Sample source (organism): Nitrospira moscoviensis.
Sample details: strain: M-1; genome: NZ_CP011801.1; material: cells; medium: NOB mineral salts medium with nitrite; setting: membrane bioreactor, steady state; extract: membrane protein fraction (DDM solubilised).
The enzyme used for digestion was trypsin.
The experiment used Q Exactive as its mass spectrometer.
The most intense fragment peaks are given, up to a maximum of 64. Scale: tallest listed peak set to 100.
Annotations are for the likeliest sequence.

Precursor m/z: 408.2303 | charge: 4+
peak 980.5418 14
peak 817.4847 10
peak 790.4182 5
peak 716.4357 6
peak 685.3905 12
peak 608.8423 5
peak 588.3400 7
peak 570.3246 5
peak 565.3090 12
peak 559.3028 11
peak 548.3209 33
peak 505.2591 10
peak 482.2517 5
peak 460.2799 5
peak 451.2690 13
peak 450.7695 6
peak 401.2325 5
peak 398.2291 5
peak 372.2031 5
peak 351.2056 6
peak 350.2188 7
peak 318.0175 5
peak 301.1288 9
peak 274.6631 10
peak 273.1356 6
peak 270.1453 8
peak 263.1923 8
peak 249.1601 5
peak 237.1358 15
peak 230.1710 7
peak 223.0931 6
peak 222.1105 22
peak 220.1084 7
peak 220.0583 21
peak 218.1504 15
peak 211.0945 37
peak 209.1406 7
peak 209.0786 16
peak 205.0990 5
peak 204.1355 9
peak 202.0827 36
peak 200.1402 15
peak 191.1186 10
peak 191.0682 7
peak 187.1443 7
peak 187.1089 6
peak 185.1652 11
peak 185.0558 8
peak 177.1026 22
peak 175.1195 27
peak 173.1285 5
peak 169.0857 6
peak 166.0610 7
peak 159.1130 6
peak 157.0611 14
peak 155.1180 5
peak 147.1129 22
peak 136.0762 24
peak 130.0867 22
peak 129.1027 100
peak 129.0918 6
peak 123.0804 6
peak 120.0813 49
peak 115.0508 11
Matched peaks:
129.10  y1-H2O
130.09  y1-NH3
136.08  imm Y
147.11  y1
159.11  a2
187.11  b2
200.14  y2-H2O
218.15  y2
460.28  y4
559.30  y9 2+
570.32  y5-H2O
588.34  y5
608.84  y10 2+
716.44  y6
817.48  y7
980.54  y8
Interpretation: VSNIVHYTKQELAK 0.99
Modifications: none | Theoretical neutral mass: 1628.8886 Da | Precursor error: +2.1 ppm | Share of listed intensity explained: 33% | Bonds covered: 10 of 13 | Protein: Histidinol dehydrogenase (hisD, A0A0K2G8J1) | Species: Nitrospira moscoviensis | Observed mass: 1628.892 Da | Residues the ladder does not order: V1-S2, N3-I4, E11-L12